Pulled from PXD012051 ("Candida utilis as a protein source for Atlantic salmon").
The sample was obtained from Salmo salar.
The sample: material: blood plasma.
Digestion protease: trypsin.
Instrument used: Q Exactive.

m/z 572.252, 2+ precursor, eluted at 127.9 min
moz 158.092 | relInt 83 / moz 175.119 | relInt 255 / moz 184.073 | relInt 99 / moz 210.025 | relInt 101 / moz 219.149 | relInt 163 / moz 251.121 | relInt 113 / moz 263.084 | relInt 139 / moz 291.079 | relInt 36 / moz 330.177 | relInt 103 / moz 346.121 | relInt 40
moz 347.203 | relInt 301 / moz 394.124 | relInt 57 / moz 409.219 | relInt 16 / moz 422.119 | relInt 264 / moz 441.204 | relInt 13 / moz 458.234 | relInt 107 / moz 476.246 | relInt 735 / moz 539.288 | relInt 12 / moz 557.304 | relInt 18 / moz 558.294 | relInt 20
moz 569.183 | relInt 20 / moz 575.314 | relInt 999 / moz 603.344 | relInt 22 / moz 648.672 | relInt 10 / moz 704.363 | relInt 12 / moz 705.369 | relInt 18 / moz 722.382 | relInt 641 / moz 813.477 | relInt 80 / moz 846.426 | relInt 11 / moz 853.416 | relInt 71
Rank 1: C[Pyro-carbamidomethyl]FMFVETAR, probability 75%
What each peak is:
moz 158.092 | relInt 83 | id y1-NH3 / moz 175.119 | relInt 255 | id y1 / moz 184.073 | relInt 99 | id unassigned / moz 210.025 | relInt 101 | id unassigned / moz 219.149 | relInt 163 | id unassigned / moz 251.121 | relInt 113 | id unassigned / moz 263.084 | relInt 139 | id a2 / moz 291.079 | relInt 36 | id b2 / moz 330.177 | relInt 103 | id y3-NH3 / moz 346.121 | relInt 40 | id unassigned
moz 347.203 | relInt 301 | id y3 / moz 394.124 | relInt 57 | id a3 / moz 409.219 | relInt 16 | id unassigned / moz 422.119 | relInt 264 | id b3 / moz 441.204 | relInt 13 | id unassigned / moz 458.234 | relInt 107 | id y4-H2O / moz 476.246 | relInt 735 | id y4 / moz 539.288 | relInt 12 | id unassigned / moz 557.304 | relInt 18 | id y5-H2O / moz 558.294 | relInt 20 | id unassigned
moz 569.183 | relInt 20 | id b4 / moz 575.314 | relInt 999 | id y5 / moz 603.344 | relInt 22 | id unassigned / moz 648.672 | relInt 10 | id unassigned / moz 704.363 | relInt 12 | id unassigned / moz 705.369 | relInt 18 | id unassigned / moz 722.382 | relInt 641 | id y6 / moz 813.477 | relInt 80 | id unassigned / moz 846.426 | relInt 11 | id unassigned / moz 853.416 | relInt 71 | id y7